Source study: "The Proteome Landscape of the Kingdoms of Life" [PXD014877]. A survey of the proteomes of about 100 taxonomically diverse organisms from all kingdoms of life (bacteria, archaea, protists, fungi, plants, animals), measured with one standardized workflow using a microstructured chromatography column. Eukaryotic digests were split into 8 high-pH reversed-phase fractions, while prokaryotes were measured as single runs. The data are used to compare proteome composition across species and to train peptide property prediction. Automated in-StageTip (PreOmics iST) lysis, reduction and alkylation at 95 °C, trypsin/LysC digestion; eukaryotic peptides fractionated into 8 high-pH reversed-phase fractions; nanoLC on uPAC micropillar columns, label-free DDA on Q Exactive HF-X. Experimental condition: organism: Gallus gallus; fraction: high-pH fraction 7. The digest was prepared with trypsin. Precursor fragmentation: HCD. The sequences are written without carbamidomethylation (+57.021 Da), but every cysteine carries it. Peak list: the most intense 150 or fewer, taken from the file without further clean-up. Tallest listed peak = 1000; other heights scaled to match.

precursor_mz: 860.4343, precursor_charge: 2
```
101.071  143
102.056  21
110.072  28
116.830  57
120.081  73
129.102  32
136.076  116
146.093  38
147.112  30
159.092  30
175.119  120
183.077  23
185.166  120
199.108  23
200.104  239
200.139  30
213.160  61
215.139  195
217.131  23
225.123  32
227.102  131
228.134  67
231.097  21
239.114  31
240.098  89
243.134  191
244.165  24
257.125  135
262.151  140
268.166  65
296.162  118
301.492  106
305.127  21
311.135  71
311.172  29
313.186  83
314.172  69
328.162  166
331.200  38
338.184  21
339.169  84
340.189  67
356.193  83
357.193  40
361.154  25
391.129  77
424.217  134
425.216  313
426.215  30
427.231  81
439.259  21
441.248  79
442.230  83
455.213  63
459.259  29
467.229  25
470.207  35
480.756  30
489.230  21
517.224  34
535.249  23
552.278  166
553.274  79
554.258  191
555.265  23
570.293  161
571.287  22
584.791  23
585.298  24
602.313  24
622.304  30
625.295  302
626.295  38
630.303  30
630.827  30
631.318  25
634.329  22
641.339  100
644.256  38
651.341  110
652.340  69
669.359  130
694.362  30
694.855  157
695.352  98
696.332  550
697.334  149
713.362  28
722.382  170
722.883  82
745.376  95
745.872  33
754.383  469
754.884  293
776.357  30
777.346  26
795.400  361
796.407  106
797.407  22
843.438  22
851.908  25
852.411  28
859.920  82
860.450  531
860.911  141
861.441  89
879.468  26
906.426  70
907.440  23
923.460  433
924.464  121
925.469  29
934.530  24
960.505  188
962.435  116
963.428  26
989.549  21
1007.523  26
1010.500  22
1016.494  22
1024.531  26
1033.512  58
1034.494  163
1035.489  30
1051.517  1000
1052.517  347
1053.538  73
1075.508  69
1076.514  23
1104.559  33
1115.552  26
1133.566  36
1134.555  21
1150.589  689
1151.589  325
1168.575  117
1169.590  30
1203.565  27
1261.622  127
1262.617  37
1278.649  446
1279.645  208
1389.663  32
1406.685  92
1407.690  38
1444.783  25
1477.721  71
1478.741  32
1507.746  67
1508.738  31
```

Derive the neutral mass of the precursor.
The expression (m/z − 1.00728) × 2 evaluates to 1718.854 Da.

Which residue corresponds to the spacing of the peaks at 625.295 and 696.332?
Observed difference: 71.037. Matching residue: alanine (A). Residue mass: 71.037.

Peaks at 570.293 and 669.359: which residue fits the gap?
gap=99.066; residue=valine (V); residue mass=99.068

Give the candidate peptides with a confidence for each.
ELAQQVQQVAAEYSR, 99%

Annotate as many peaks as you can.
- y9, 1051.517
- y10, 1150.589
- y6, 696.332
- y11, 1278.649
- y8, 923.460
- y7, 795.400
- y9 iso1, 1052.517
- y10 iso1, 1151.589
- y3, 425.216
- y5, 625.295
- int. AQ, 200.104
- y11 iso1, 1279.645
- a2, 215.139
- b2, 243.134
- y4, 554.258
- b5-H2O, 552.278
- int. AQQ, 328.162
- y9-NH3, 1034.494
- b5, 570.293
- y12-H2O^2+, 694.855
- y6 iso1, 697.334
- immonium Q, 101.071
- y2, 262.151
- int. QQ, 257.125
- b4-H2O, 424.217
- b6, 669.359
- y11-NH3, 1261.622
- y8 iso1, 924.464
- y1, 175.119
- b3-H2O, 296.162
- immonium Y, 136.076
- b6-H2O, 651.341
- y7 iso1, 796.407
- y12-H2O^2+ iso1, 695.352
- int. QQV, 356.193
- int. LAQ, 313.186
- b4, 442.230
- int. AQQV, 427.231
- int. LAQQ, 441.248
- y8-NH3, 906.426
- b6-H2O iso1, 652.340
- b3, 314.172
- int. QV, 228.134
- y9-H2O, 1033.512
- int. QQV iso1, 357.193
- y5 iso1, 626.295
- y11-NH3 iso1, 1262.617
- y10-NH3, 1133.566
- b2-H2O, 225.123
- y3 iso1, 426.215
- y9-NH3 iso1, 1035.489
- int. QV-CO, 200.139
- y11-H2O^2+, 630.827
- y8 iso2, 925.469
- b9-NH3, 1007.523
- y11-NH3^2+, 631.318
- y4 iso1, 555.265
- y7 iso2, 797.407
- a1, 102.056

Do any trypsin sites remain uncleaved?
Missed sites: 0.

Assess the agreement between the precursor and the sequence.
The error is -2.7 ppm relative to the theoretical m/z of 860.4367.

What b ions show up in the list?
b2, b3, b4, b5 and b6.

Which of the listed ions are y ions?
y1, y2, y3, y4, y5, y6, y7, y8, y9, y10 and y11.